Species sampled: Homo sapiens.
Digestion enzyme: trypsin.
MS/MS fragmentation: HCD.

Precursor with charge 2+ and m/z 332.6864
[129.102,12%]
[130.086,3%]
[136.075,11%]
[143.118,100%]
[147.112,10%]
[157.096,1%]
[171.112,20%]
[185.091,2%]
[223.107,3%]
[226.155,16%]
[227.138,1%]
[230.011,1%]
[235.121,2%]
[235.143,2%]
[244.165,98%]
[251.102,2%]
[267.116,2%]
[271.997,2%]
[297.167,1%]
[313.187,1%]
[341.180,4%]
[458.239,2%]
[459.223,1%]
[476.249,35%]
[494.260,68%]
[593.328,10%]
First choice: AVYSPK 0.95
PTMs: none | Formula: C31H49N7O9 | Mass error: -1.4 ppm | Bonds covered: 4 of 5 | Taxon: Homo sapiens
Fragment ions: a2 = 143.12; y2 = 244.17; y4 = 494.26; y4-H2O = 476.25; b2 = 171.11; y2-H2O = 226.16; y1-H2O = 129.10; immonium Y = 136.08; y1 = 147.11; y5 = 593.33; y1-NH3 = 130.09; YS-CO internal = 223.11; YS internal = 251.10; SP internal = 185.09; y2-NH3 = 227.14; y5²⁺ = 297.17; y3-H2O = 313.19; SP-CO internal = 157.10